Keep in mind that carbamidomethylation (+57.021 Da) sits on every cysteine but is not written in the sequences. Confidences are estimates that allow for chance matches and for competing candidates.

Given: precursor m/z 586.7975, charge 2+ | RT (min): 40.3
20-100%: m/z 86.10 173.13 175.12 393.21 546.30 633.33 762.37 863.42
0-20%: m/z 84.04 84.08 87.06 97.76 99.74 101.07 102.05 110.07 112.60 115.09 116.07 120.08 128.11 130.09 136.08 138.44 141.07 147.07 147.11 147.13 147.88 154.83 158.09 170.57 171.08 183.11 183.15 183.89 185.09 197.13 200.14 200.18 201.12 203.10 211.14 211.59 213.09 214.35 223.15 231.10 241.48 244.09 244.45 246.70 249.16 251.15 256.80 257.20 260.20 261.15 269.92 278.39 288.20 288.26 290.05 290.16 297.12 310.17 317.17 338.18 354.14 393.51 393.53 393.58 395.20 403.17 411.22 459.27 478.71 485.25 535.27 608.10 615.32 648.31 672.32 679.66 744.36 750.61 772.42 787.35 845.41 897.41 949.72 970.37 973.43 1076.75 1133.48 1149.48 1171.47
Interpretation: [Gln->pyro-Glu]-QVVTESSGNIR
Probability correct: 99%
Modified residues: cyclisation to pyroglutamate on the N-terminus
Chemical formula: C48H81N15O19
Monoisotopic mass: 1171.5833 Da
Share of listed intensity explained: 57%
Protein: Glycogen debranching enzyme (A0A3Q0KC14)
Annotated peaks: 84.04 a1 | 86.10 imm L/I | 87.06 imm N | 101.07 imm Q | 102.05 imm E | 158.09 y1-NH3 | 175.12 y1 | 183.11 a2 | 203.10 int. TE-CO | 213.09 int. TE-H2O | 231.10 int. TE | 288.20 y2 | 310.17 b3 | 393.21 b4-H2O | 411.22 b4 | 459.27 y4 | 546.30 y5 | 615.32 y6-H2O | 633.33 y6 | 744.36 y7-H2O | 762.37 y7 | 845.41 y8-H2O | 863.42 y8
Probably co-isolated: TVWDHLCSR (2+), giving 201.12 b2 | 535.27 y4 | 672.32 y5 | 787.35 y6 | 973.43 y7

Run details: The sample material stems from Schistosoma mansoni. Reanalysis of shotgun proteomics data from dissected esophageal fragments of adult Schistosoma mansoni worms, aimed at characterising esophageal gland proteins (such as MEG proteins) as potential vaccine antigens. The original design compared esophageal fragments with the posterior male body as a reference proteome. Experimental condition: material: esophageal fragment of adult worm; time: adult, 45 days after mouse infection. For digestion, trypsin was used. Spectra from Q Exactive HF.